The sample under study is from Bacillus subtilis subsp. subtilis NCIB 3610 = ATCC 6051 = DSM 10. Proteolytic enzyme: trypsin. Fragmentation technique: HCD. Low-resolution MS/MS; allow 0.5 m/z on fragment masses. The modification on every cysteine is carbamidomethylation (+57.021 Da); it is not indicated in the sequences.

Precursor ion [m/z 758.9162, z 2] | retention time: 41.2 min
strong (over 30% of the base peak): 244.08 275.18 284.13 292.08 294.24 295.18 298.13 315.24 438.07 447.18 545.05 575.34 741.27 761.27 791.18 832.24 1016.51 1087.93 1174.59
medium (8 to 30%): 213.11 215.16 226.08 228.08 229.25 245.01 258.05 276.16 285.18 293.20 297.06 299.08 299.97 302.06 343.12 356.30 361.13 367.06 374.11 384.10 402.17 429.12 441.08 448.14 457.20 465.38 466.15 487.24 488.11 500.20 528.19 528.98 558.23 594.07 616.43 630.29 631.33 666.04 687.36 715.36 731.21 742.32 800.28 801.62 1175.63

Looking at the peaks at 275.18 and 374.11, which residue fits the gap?
Subtraction gives 98.93, which matches the residue mass of valine (V) (99.07).

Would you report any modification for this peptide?
No, none.

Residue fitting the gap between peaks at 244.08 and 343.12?
The difference is 99.04, which corresponds to valine (V), residue mass 99.07.

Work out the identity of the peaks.
| m/z | ion |
|---|---|
| 275.18 | y2 |
| 374.11 | y3 |
| 487.24 | y4 |
| 558.23 | y5 |
| 687.36 | y6 |
| 465.38 | y8^2+ |
| 1016.51 | y9 |
| 1174.59 | y11 |
| 666.04 | y13^2+ |
| 244.08 | b3 |
| 343.12 | b4 |
| 356.30 | y3-H2O |
| 226.08 | b3-H2O |
| 402.17 | a5 |
| 1175.63 | y11 13C |

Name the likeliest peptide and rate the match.
* GEGVSASELEALVKK (99%)

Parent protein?
Organic hydroperoxide resistance protein OhrA (ohrA, O34762), residues 104 to 118.